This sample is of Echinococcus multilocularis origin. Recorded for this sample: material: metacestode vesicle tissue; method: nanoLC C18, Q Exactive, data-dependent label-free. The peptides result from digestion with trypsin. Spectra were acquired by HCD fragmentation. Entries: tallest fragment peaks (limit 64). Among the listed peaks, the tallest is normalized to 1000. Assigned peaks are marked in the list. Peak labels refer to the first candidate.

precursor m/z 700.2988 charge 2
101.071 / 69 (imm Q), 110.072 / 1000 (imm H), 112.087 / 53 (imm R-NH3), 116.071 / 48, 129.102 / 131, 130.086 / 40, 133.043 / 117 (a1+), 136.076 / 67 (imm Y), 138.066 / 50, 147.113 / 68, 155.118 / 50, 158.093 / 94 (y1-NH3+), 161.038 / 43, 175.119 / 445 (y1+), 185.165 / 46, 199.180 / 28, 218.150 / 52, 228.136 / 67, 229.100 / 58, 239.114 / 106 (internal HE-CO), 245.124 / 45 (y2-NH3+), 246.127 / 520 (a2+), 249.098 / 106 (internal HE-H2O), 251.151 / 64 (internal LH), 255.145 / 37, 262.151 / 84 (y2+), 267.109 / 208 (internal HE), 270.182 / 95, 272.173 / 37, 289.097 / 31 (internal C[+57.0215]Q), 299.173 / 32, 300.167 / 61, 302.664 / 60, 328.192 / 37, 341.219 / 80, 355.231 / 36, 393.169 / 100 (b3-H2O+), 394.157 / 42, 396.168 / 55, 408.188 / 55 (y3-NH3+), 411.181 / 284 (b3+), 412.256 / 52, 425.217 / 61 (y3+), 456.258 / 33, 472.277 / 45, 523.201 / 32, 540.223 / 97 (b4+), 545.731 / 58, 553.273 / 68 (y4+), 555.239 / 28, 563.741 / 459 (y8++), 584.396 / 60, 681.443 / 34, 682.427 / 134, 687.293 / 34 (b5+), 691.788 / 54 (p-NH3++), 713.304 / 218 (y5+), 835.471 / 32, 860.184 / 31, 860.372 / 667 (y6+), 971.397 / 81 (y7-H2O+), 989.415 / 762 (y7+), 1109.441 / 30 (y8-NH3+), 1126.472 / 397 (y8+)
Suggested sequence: C[+57.0215]LHEFC[+57.0215]QYSR [secure]
Modifications: carbamidomethylation on C1 and carbamidomethylation on C6
Precursor mass error: +1.5 ppm
Explained intensity: 78%
Backbone bonds with an ion: 8 of 9
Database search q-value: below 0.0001
Neutral mass: 1398.583 Da